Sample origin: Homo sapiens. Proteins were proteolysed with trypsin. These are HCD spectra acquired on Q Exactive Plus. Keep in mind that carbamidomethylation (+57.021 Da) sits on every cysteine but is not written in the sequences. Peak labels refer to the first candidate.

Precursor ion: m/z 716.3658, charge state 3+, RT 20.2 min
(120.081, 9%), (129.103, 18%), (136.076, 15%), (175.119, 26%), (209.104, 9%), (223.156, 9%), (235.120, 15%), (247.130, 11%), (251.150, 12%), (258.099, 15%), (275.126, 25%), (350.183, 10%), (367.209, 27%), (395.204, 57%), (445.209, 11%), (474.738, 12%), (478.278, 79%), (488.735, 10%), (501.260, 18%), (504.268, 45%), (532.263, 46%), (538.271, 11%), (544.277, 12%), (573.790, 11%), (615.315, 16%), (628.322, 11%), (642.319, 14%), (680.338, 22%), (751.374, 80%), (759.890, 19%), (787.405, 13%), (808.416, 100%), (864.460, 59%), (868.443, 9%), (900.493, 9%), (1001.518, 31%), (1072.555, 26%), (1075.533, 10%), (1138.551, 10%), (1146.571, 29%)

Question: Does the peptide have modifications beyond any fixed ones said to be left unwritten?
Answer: Negative.

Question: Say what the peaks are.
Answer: 175.12 is y1, 478.28 is y4, 680.34 is y6, 751.37 is y7, 864.46 is y8, 1001.52 is y9, 501.26 is y9(2+), 1072.56 is y10, 759.89 is y14(2+), 808.42 is y15(2+), 395.20 is b4, 532.26 is b5, 488.74 is b9(2+), 1075.53 is b10, 538.27 is b10(2+), 1146.57 is b11, 573.79 is b11(2+), 642.32 is b12(2+), 367.21 is a4, 504.27 is a5, 209.10 is internal AH, 223.16 is internal HL-CO, 235.12 is internal HP, 247.13 is internal HH-CO, 251.15 is internal HL, 275.13 is internal HH, 445.21 is internal PPSY, 544.28 is internal PPSYV, 615.32 is internal PPSYVA, 120.08 is immonium F, 136.08 is immonium Y

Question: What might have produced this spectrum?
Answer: SAVHHPPSYVAHLASDFGVR [0.99]

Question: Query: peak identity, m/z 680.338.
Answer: For m/z 680.338, the assignment is y6: the last 6 residues (SDFGVR), charge 1+.